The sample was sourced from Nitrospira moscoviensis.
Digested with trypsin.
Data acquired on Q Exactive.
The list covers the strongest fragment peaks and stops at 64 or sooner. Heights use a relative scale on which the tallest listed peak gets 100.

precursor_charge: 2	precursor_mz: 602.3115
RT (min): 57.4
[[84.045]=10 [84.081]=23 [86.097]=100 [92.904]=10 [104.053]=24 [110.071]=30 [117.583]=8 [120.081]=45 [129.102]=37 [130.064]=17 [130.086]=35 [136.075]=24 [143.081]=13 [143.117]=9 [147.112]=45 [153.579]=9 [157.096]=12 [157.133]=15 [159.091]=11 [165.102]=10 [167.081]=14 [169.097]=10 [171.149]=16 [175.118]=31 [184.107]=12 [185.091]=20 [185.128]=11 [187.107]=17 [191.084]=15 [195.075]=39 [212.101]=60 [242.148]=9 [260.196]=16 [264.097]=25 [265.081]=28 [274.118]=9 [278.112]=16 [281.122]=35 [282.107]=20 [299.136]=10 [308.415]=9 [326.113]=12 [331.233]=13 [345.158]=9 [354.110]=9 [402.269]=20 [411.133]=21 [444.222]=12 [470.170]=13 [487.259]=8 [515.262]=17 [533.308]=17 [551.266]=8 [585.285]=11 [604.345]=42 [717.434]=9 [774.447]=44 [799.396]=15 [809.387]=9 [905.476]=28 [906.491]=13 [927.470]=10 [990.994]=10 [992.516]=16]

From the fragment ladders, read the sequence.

The precursor m/z of 602.3115 at charge 2+ translates to a neutral mass of 1202.608 Da.

y series, read from the C-terminus, starting from water plus a proton (19.018):
y1 147.112: +128.094 = K
y2 260.196: +113.084 = L/I
y3 331.233: +71.037 = A
y4 402.269: +71.036 = A
y5 533.308: +131.039 = M
y6 604.345: +71.037 = A
y7 717.434: +113.089 = L/I
y8 774.447: +57.013 = G
y10 992.516: +218.069 = a gap that could be A + M(+15.99), or M + S
Last y ion to whole peptide (MH+): 211.10 = a gap that could be N + P

b ladder, starting at 1.007 for a proton, read from the N-terminus:
b2 212.101: +211.094 = a gap that could be N + P
b3 299.136: +87.035 = S

From b 299.136, y 774.447 and the neutral mass: 131.04 = M

Result: [211.094 Da]SMGLAMAALK, incomplete where a mass is shown. Leu and Ile weigh the same, so both are written L.

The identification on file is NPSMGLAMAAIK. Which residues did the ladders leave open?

211.094 = NP (calculated 211.096)
Total: 1202.615 Da calculated, 1202.608 Da from the precursor.

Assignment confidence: confident
Fragment matches:
mz,ion
147.112,y1+ +K
260.196,y2+ +I
331.233,y3+ +A
402.269,y4+ +A
533.308,y5+ +M
604.345,y6+ +A
717.434,y7+ +L
774.447,y8+ +G
992.516,y10+ +SM
212.101,b2+ +NP
299.136,b3+ +S
129.102,y1-H2O+
130.086,y1-NH3+
195.075,b2-NH3+
281.122,b3-H2O+
282.107,b3-NH3+
470.170,b5-NH3+
184.107,a2+
143.081,AA internal
157.096,PS-CO internal
157.133,LA-CO internal
167.081,PS-H2O internal
185.091,PS internal
185.128,LA internal
242.148,GLA internal
274.118,AMA internal
345.158,AMAA internal
84.081,immonium K-NH3
86.097,immonium L/I
104.053,immonium M